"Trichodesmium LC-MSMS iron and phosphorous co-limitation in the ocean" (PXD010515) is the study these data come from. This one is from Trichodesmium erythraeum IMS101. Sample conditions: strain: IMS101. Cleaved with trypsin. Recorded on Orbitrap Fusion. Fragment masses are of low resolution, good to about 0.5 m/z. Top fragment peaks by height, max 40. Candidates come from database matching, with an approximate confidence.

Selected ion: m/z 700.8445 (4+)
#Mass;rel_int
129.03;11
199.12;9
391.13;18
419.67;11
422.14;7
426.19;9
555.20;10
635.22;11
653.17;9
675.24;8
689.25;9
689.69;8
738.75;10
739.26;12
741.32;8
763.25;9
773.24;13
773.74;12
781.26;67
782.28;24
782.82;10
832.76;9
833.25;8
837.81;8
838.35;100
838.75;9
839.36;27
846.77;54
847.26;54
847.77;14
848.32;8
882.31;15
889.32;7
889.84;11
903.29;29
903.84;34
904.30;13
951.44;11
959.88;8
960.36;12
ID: KYDC[Carbamidomethyl]ANESRPGVVSELLTPEEAAHK (99%)
Modified residues: carbamidomethylation on C4
Molecular formula: C119H190N34O42S
Theoretical neutral mass: 2799.3498 Da
Precursor error: -0.3 ppm
Bond coverage: 9 of 24
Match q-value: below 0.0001
Source protein: FeMo cofactor biosynthesis protein NifB (Tery_4133, Q10X83)
Protein's organism: Trichodesmium erythraeum
Precursor neutral mass: 2799.349 Da
Residues the ladder does not order: K1-V12, P19-E20, A22-K25
Fragment matches: y1-H2O+ at 129.03; y7++ at 391.13; y4+ at 426.19; y5+ at 555.20; b12++ at 689.25; b13++ at 738.75; y7-H2O+ at 763.25; b14-H2O++ at 773.24; y7+ at 781.26; b14++ at 782.82; b15-H2O++ at 837.81; b15++ at 847.26; y8+ at 882.31; b16++ at 903.84; b17++ at 959.88